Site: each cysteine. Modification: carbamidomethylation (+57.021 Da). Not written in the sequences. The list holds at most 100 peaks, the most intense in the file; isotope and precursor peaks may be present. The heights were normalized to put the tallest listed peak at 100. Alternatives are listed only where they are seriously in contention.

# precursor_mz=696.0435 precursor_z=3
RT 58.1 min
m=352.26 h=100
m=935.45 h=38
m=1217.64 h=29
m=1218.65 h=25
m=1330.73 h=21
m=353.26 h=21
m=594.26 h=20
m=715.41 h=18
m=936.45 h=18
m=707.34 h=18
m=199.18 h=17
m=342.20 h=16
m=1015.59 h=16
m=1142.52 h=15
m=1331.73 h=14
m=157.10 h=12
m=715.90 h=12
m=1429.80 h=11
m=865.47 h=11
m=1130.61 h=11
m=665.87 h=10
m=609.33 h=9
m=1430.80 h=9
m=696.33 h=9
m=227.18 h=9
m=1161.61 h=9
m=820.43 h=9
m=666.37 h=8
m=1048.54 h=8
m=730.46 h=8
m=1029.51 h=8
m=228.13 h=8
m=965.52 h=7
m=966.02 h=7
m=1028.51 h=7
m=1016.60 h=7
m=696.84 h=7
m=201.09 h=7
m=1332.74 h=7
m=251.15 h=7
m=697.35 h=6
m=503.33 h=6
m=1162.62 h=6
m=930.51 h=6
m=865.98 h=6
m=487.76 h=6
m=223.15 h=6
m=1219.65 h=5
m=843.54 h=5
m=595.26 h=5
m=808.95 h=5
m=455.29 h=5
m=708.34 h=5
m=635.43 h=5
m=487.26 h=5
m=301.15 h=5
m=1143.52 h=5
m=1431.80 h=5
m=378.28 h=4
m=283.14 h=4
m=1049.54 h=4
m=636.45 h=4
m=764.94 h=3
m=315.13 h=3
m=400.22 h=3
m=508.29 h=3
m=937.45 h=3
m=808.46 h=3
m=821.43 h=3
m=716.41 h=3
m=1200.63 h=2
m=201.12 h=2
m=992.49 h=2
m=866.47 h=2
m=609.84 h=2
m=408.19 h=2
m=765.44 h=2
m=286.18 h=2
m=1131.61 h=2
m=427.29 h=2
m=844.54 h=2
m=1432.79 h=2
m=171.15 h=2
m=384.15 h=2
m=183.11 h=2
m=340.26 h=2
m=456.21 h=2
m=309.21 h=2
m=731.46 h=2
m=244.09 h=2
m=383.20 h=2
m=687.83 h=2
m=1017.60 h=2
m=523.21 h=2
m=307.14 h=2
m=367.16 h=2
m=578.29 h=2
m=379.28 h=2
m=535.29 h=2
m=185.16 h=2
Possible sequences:
  GVAENSVVISN(+0.98)GDINLSLRK [99%]
Calculated mass: 2085.1066 Da; Intensity explained: 42%; Backbone bonds with an ion: 13 of 19; Protein match: Coilin (COIL, P38432); Protein positions: 89-108; Species: Homo sapiens; Measured neutral mass: 2085.109 Da
Labelled peaks: 503.33 y4, 730.46 y6, 843.54 y7, 1015.59 y9, 508.29 y9++, 1130.61 y10, 1217.64 y11, 609.33 y11++, 1330.73 y12, 665.87 y12++, 1429.80 y13, 715.41 y13++, 764.94 y14++, 808.46 y15++, 865.47 y16++, 965.52 y18++, 157.10 b2, 228.13 b3, 1200.63 y11-NH3, 283.14 internal-NSV-H2O, 286.18 internal-SVV, 301.15 internal-NSV, 315.13 internal-AEN, 400.22 internal-NSVV, 666.37 y12++ iso1, 715.90 y13++ iso1, 731.46 y6 iso1, 808.95 y15++ iso1, 844.54 y7 iso1, 865.98 y16++ iso1, 966.02 y18++ iso1, 1016.60 y9 iso1, 1017.60 y9 iso2, 1131.61 y10 iso1, 1218.65 y11 iso1, 1219.65 y11 iso2, 1331.73 y12 iso1, 1332.74 y12 iso2, 1430.80 y13 iso1, 1431.80 y13 iso2, 1432.79 y13 iso3

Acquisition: The sample derives from Homo sapiens. The sample: strain: U2OS; treatment: untreated; time: 0 h; extract: His10-SUMO-2 conjugate purification (denaturing). Proteins were proteolysed with trypsin. Frag. method: HCD.